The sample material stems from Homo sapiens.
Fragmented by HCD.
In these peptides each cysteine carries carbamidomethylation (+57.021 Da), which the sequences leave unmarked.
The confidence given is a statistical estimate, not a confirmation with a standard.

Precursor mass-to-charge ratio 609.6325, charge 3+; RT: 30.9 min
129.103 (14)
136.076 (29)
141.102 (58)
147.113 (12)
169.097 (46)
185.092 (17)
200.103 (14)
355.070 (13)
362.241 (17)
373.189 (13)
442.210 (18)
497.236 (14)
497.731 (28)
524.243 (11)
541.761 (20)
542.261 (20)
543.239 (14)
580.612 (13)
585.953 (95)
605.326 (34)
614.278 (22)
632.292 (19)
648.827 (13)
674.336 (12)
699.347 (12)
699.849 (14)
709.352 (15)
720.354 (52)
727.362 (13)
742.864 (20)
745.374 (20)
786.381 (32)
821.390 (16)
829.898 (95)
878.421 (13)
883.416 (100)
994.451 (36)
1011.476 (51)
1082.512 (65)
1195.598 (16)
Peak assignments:
- y(1) +K, 147.113
- y(3) +SK, 362.241
- y(5) +NE, 605.326
- y(6) +D, 720.354
- y(7) +Y, 883.416
- y(7) 2+, 442.210
- y(8) +Q, 1011.476
- y(9) +A, 1082.512
- y(9) 2+, 541.761
- y(10) +L, 1195.598
- y(11) 2+ +T, 648.827
- y(12) 2+ +T, 699.347
- y(13) 2+ +S, 742.864
- y(14) 2+ +S, 786.381
- y(15) 2+ +S, 829.898
- y(16) 2+ +P, 878.421
- y(16) 3+, 585.953
- b(2) +AP, 169.097
- b(7), 632.292
- b(8) +L, 745.374
- y(1)-H2O, 129.103
- y(8)-NH3, 994.451
- y(8)-H2O 2+, 497.236
- y(8)-NH3 2+, 497.731
- y(15)-NH3 2+, 821.390
- b(7)-H2O, 614.278
- b(8)-H2O, 727.362
- a(2), 141.102
- internal PS, 185.092
- internal AQ, 200.103
- immonium Y, 136.076
- y(9) 2+ iso1, 542.261
- y(12) 2+ iso1, 699.849
Peptide matches:
1. APSSSTTLAQYDNESKK, 0.99
Mods: none
Calculated monoisotopic mass: 1825.8694 Da
Mass error: +3.4 ppm
Explained intensity: 92%
From protein: Cytoplasmic tyrosine-protein kinase BMX (BMX, P51813)
Position in protein: 184-200
Measured neutral mass: 1825.876 Da